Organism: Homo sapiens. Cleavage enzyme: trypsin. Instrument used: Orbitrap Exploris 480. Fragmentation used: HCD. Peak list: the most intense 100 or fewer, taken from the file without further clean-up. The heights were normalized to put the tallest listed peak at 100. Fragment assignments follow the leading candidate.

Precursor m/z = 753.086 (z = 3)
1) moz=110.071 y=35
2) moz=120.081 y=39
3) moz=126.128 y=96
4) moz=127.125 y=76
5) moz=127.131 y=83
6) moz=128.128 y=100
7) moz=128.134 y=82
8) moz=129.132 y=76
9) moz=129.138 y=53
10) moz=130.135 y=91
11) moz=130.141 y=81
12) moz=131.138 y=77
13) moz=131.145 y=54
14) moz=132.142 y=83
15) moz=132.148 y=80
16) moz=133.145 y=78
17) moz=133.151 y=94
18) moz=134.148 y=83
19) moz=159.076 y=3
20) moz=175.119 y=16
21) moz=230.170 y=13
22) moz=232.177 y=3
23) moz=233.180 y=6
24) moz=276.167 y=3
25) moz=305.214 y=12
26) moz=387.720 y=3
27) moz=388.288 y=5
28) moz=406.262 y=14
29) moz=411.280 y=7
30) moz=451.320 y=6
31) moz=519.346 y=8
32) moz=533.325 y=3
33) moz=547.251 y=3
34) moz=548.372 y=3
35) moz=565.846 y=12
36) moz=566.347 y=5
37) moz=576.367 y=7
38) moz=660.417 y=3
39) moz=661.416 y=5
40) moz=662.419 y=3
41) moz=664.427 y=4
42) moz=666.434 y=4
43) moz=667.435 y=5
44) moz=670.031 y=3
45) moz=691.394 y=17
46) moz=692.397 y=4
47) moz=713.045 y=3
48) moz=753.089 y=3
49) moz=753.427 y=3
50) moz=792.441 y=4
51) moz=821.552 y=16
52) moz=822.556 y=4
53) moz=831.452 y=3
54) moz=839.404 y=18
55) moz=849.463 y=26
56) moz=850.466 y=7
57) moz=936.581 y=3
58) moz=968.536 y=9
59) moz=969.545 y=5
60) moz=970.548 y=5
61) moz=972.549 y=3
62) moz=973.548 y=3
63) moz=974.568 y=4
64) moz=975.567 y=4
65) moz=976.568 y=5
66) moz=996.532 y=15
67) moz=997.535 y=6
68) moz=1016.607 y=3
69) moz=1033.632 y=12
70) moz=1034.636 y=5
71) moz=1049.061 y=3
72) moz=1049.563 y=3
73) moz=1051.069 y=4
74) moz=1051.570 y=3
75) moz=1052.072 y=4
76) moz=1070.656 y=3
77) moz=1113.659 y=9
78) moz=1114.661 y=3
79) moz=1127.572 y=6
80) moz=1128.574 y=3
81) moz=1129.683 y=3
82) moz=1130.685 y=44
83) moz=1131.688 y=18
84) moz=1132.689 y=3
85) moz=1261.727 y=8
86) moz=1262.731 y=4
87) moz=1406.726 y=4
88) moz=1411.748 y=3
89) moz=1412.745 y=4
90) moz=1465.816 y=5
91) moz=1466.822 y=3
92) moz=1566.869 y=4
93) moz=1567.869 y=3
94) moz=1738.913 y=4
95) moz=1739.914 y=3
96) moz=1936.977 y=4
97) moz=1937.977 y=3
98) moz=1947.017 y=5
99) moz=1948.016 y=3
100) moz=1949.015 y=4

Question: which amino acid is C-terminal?
Arginine (R)

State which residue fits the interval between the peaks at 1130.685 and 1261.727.
The difference is 131.042, which corresponds to methionine (M), residue mass 131.040.

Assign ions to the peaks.
tag reporter	128.128
tag reporter	126.128
tag reporter	133.151
tag reporter	130.135
tag reporter	132.142
tag reporter	134.148
tag reporter	127.131
tag reporter	128.134
tag reporter	130.141
tag reporter	132.148
tag reporter	133.145
tag reporter	131.138
tag reporter	127.125
tag reporter	129.132
tag reporter	131.145
tag reporter	129.138
y7	1130.685
imm F	120.081
b6	849.463
y7 13C	1131.688
b4	691.394
y1	175.119
y4	821.552
b7	996.532
b1	406.262
y7(2+)	565.846
y6	1033.632
whole tag	305.214
a7	968.536
y7-NH3	1113.659
y8	1261.727
b2	519.346
b6 13C	850.466
b3	576.367
y4(2+)	411.280
b8	1127.572
b7 13C	997.535
y10	1465.816
DK[TMTpro]I internal	661.416
a7 13C	969.545
a7 13C2	970.548
y6 13C	1034.636
y7(2+) 13C	566.347
y4 13C	822.556
b5	792.441
y11	1566.869
y8 13C	1262.731
y13	1738.913
b4 13C	692.397
DK[TMTpro]I internal 13C	662.419
y10 13C	1466.822
y11 13C	1567.869
y7-NH3 13C	1114.661
y2	276.167
y5	936.581
b6-H2O	831.452
TG internal	159.076
y6-NH3	1016.607
y13 13C	1739.914
b8 13C	1128.574
y7 13C2	1132.689
prec(3+)	753.089
a3	548.372
prec(3+) 13C	753.427

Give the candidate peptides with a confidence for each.
[TMTpro]-TLGDTGFMPPDK[TMTpro]ITR - confident